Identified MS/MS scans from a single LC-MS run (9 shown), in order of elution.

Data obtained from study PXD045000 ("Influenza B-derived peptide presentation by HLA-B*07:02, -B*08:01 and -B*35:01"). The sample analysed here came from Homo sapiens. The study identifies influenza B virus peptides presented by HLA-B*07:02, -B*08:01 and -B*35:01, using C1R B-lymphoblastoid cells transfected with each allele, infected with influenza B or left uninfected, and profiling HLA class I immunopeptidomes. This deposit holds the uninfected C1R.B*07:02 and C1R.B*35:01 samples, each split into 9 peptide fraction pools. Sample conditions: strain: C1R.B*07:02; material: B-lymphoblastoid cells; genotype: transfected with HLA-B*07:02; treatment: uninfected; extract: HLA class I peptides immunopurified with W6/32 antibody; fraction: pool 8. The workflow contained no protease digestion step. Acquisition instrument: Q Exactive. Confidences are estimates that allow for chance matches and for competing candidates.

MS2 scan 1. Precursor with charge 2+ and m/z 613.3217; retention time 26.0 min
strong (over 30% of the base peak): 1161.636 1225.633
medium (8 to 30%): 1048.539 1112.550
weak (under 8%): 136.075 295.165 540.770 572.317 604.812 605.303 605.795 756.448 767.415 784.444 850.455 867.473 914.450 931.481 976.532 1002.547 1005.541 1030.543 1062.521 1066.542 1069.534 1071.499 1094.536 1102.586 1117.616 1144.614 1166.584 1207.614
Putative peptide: RPRSSTVM(ox)YI 90%
Calculated mass: 1224.6285 Da
Ions assigned:
ion	m/z
Imm-Y	136.075
y2	295.165
p-NH3++	604.812
a7	756.448
b7-NH3	767.415
b7	784.444
b8-NH3	914.450
b8	931.481
y9-CH4SO	1005.541
b9-CH4SO	1030.543
a9	1066.542
y9	1069.534
b9	1094.536
p	1225.633

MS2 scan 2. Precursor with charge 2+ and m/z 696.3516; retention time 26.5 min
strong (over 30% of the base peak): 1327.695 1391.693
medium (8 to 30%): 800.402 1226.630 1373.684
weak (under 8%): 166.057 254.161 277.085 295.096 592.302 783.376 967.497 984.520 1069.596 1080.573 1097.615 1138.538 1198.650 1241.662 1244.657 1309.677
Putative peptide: RPRSSTDALIEM(ox) 90%
Calculated mass: 1390.6875 Da
Ions assigned:
ion	m/z
b2	254.161
y2-H2O	277.085
y2	295.096
y5	592.302
b7-NH3	783.376
b7	800.402
b9-NH3	967.497
b9	984.520
b10-NH3	1080.573
b10	1097.615
y10	1138.538
p	1391.693

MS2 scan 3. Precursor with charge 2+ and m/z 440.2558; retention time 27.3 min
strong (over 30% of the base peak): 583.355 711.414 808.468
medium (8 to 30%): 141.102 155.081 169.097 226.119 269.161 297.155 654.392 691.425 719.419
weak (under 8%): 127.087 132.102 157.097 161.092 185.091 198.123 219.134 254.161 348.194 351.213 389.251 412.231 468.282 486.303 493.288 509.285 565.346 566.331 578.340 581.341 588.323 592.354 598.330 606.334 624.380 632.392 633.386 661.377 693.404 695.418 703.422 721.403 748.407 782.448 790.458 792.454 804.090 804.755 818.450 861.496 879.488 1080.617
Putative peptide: APGAPPRTL 99%
Calculated mass: 878.4974 Da
Ions assigned:
ion	m/z
PG-CO internal	127.087
y1	132.102
a2	141.102
PG internal	155.081
b2	169.097
a3	198.123
b3	226.119
PR internal	254.161
a4	269.161
b4	297.155
PPR internal	351.213
y3	389.251
y4	486.303
y5-H2O	565.346
y5-NH3	566.331
y5	583.355
y6	654.392
y7-H2O	693.404
y7	711.414
b8	748.407
y8-H2O	790.458
y8	808.468

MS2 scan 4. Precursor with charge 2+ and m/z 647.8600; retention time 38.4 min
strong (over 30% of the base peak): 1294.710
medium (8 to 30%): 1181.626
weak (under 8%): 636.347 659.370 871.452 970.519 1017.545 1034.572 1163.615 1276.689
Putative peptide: APRVPDRLEEL 90%
Calculated mass: 1293.7041 Da
Ions assigned:
ion	m/z
b6	636.347
y5	659.370
y7	871.452
y8	970.519
b9-NH3	1017.545
b9	1034.572
b10	1163.615
p	1294.710

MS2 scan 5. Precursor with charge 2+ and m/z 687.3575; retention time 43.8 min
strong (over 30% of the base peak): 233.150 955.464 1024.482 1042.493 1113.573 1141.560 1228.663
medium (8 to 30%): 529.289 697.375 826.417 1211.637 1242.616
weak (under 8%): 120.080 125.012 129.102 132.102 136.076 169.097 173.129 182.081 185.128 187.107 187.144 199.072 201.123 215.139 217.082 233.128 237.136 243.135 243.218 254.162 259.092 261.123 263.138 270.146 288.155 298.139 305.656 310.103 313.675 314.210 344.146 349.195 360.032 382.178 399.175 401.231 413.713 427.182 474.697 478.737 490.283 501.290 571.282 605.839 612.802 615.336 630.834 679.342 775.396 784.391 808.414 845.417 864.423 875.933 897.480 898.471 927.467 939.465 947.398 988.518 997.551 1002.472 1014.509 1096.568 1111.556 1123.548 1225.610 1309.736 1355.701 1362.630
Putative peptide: RPFQPAEESVTL 99%
Calculated mass: 1372.6987 Da
Ions assigned:
ion	m/z
Imm-F	120.080
y1	132.102
PA internal	169.097
VT-CO internal	173.129
SV internal	187.107
ES-H2O internal	199.072
VT internal	201.123
y2-H2O	215.139
ES internal	217.082
y2	233.150
b2-NH3	237.136
b2	254.162
EE internal	259.092
SVT-H2O internal	270.146
SVT internal	288.155
PAE internal	298.139
y3-H2O	314.210
b6++	349.195
b3	401.231
b7++	413.713
PAEE internal	427.182
a4	501.290
b4	529.289
b10++	571.282
b11-H2O++	612.802
b6	697.375
b7-H2O	808.414
b7	826.417
y8	845.417
a8	927.467
b8	955.464
b9-H2O	1024.482
b9	1042.493
a10	1113.573
b10-H2O	1123.548
b10	1141.560
b11	1242.616

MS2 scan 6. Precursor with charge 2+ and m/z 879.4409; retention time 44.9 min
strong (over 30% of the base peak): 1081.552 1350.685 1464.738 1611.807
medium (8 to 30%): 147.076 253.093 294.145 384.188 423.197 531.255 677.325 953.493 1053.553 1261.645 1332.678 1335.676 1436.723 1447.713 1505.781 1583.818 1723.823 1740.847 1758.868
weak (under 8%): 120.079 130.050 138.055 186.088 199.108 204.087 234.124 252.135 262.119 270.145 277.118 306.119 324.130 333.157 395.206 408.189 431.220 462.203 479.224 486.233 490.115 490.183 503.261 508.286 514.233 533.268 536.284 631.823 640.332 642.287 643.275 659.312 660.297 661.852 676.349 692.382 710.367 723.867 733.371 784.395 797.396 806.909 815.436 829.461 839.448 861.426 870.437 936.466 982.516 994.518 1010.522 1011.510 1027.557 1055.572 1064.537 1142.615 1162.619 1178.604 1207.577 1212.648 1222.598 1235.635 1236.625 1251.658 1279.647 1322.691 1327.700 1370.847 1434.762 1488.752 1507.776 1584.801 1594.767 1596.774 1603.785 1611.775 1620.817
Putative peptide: HDAVLRFNGAPTANFQ 99%
Calculated mass: 1756.8645 Da
Ions assigned:
ion	m/z
Imm-F	120.079
y1-NH3	130.050
y1	147.076
AN internal	186.088
PT internal	199.108
FN-CO internal	234.124
APT-H2O internal	252.135
b2	253.093
FN internal	262.119
APT internal	270.145
y2-NH3	277.118
y2	294.145
b3-H2O	306.119
b3	324.130
ANF internal	333.157
PTAN internal	384.188
a4	395.206
y3	408.189
b4	423.197
y4-NH3	462.203
y4	479.224
a5	508.286
PTANF internal	531.255
b5	536.284
b12-NH3++	631.823
b12++	640.332
y6-H2O	659.312
y6-NH3	660.297
y6	677.325
b6	692.382
b14-H2O++	723.867
b15-H2O++	797.396
b7	839.448
p-H2O++	870.437
b8-NH3	936.466
b8	953.493
a9	982.516
b9	1010.522
a10	1053.553
b10-NH3	1064.537
b10	1081.552
b11	1178.604
y11	1222.598
a12	1251.658
b12-H2O	1261.645
b12	1279.647
a13	1322.691
b13-H2O	1332.678
y12	1335.676
b13	1350.685
y13	1434.762
b14-NH3	1447.713
b14	1464.738
y14-NH3	1488.752
y14	1505.781
b15-NH3	1594.767
y15-NH3	1603.785
b15	1611.807
y15	1620.817

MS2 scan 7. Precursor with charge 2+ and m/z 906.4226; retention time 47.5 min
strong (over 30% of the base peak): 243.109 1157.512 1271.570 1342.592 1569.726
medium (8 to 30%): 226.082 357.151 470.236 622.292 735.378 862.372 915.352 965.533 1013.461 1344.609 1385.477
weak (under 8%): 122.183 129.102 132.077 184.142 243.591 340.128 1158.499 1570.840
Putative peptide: NQNLANGSYDLANRDF 99%
Calculated mass: 1810.8234 Da
Ions assigned:
ion	m/z
b2-NH3	226.082
b2	243.109
b3-NH3	340.128
b3	357.151
b4	470.236
y5	622.292
y6	735.378
y8	1013.461
y10	1157.512
y11	1271.570
y12	1342.592
y14	1569.726

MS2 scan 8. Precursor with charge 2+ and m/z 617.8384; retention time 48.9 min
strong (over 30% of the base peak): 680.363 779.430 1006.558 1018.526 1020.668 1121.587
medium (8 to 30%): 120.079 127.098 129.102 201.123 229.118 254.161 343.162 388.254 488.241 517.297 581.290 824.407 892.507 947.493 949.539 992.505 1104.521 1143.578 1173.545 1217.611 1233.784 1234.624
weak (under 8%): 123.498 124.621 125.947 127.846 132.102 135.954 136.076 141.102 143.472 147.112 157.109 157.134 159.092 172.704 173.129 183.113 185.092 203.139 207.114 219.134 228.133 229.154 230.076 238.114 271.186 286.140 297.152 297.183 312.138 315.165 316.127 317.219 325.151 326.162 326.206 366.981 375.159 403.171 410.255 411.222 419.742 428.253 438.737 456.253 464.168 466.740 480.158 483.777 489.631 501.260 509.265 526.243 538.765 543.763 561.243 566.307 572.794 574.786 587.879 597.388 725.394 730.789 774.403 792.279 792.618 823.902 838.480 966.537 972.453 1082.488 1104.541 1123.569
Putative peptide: LDGGLVYEAGLK 99%
Calculated mass: 1233.6605 Da
Ions assigned:
ion	m/z
y1-H2O	129.102
Imm-Y	136.076
y1	147.112
a2	201.123
GGL internal	228.133
b2	229.118
DGG internal	230.076
b3	286.140
a4	315.165
y3	317.219
b4-H2O	325.151
b4	343.162
y4	388.254
a5	428.253
b5	456.253
y5	517.297
y6	680.363
y7	779.430
y8	892.507
y9	949.539
y10	1006.558
y11-NH3	1104.541
y11	1121.587

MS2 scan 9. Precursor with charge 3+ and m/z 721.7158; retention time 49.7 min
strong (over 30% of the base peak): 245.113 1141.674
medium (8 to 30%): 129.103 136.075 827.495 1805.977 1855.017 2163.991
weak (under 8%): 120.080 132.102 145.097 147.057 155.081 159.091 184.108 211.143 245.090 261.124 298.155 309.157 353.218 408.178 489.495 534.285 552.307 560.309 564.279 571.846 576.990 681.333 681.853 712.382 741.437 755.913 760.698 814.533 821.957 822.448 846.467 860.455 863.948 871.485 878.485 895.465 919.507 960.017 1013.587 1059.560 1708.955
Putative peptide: NPPYKFIHM(ox)LKGISIYPE 90%
Calculated mass: 2162.1234 Da
Ions assigned:
ion	m/z
Imm-F	120.080
Imm-Y	136.075
a2	184.108
y2	245.113
PY internal	261.124
b3	309.157
y3	408.178
b9-NH3++	564.279
b14++	821.957
y14++	846.467
b7	860.455
b15++	878.485
b16++	960.017
y15	1855.017